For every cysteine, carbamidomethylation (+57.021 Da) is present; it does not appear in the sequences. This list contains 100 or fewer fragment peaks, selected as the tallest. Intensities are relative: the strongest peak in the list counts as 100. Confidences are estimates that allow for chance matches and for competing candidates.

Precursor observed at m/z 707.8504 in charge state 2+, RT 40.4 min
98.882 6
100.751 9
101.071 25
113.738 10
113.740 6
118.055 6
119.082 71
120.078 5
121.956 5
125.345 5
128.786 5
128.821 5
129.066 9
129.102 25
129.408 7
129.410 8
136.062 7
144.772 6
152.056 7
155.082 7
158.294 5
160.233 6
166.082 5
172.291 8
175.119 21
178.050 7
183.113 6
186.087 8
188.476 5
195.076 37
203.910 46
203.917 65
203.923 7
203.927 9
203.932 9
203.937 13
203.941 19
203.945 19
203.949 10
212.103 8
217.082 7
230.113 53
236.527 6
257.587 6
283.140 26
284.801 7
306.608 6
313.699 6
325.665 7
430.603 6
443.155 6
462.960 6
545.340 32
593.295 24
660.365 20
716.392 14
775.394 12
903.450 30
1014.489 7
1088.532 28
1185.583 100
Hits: {"TQPGQQDDSGLIR": "confident"}
Modified residues: none | Formula: C57H95N19O23 | Theoretical neutral mass: 1413.6848 Da | Mass error: +1.0 ppm | Matched intensity: 40% | Cleavages seen: 7 of 12 | Observed mass: 1413.686 Da
Peak identities:
101.071 imm Q
175.119 y1+
212.103 b2-H2O+
230.113 b2+
283.140 internal-QPG
545.340 y5+
593.295 y11++
660.365 y6+
775.394 y7+
903.450 y8+
1014.489 y9-NH3+
1088.532 y10+
1185.583 y11+

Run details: Proteins were cut into peptides with trypsin. Data were collected on Q Exactive.